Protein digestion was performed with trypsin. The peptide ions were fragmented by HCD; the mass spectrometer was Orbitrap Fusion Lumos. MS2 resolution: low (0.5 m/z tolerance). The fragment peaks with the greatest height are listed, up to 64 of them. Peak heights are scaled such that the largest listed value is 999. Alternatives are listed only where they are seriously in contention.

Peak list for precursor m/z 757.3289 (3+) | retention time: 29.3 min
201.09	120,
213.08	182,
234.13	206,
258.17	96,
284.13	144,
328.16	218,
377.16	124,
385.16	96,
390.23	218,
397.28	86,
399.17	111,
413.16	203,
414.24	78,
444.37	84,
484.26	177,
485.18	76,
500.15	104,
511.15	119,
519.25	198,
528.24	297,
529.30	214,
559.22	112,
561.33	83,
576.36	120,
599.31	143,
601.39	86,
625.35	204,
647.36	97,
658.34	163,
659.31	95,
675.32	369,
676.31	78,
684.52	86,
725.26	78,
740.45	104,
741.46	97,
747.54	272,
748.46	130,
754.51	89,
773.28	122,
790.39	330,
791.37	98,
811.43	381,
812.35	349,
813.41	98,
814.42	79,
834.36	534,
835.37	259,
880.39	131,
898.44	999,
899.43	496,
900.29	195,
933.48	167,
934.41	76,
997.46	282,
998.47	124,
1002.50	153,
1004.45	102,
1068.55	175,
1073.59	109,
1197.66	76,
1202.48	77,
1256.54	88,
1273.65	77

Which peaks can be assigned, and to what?
377.16 is y3 +TEK; 625.35 is y5 +TM(+15.99); 754.51 is y6 +E; 811.43 is y7 +G; 898.44 is y8 +S; 997.46 is y9 +V; 1068.55 is y10 +A; 1197.66 is y11 +E; 599.31 is y11²⁺; 390.23 is b3 +NFQ; 519.25 is b4 +E; 576.36 is b5 +G; 675.32 is b6 +V; 790.39 is b7 +D; 1002.50 is b9 +PD; 1073.59 is b10 +A; 1202.48 is b11 +E; 1273.65 is b12 +A; 258.17 is y2-H2O; 880.39 is y8-H2O; 559.22 is b5-NH3; 658.34 is b6-NH3; 528.24 is b10-H2O²⁺; 234.13 is a2; 647.36 is a6; 676.31 is b6 M+1; 791.37 is b7 M+1; 899.43 is y8 M+1; 998.47 is y9 M+1

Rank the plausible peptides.
  NFQEGVDPDAEAVSGETM(+15.99)TEK [0.99]